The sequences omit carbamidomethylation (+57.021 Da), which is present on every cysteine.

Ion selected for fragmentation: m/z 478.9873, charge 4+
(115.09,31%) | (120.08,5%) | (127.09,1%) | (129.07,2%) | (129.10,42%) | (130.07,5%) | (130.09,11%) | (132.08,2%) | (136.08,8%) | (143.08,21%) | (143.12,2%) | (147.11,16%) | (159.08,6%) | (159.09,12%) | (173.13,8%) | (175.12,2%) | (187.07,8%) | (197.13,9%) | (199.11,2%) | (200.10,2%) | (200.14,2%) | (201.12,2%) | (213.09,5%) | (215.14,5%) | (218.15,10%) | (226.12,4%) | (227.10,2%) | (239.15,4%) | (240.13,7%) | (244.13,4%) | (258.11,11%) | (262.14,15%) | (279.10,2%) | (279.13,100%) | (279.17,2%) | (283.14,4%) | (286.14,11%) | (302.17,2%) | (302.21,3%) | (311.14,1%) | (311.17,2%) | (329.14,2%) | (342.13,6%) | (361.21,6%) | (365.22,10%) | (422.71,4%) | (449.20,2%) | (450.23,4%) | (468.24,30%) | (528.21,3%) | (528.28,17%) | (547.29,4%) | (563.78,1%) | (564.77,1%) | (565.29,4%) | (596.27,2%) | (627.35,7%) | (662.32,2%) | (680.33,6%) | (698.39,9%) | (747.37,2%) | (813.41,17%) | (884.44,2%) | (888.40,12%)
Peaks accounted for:
* 147.11 = y1
* 262.14 = y2
* 361.21 = y3
* 547.29 = y4
* 662.32 = y5
* 888.40 = y7
* 129.10 = y1-H2O
* 130.09 = y1-NH3
* 244.13 = y2-H2O
* 563.78 = y9-H2O²⁺
* 468.24 = b4-H2O
* 565.29 = b5-H2O
* 680.33 = b6-H2O
* 215.14 = a2
* 342.13 = int. PED
* 528.21 = int. PEDW
* 159.09 = immonium W
Peptide: EIKDPDAQKPEDWVDK [0.90]
Mods: none
Formula: C84H129N21O30
Bond coverage: 6 of 15
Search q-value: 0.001
From protein: Calreticulin (PHATRDRAFT_41172, B7GDH4)
Position in protein: 214-229
Order taken from the database: E1-K9, P10-E11

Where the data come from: The analysed material came from Phaeodactylum tricornutum. Proteins were subjected to digestion with trypsin. Run on Q Exactive HF, fragmented with HCD.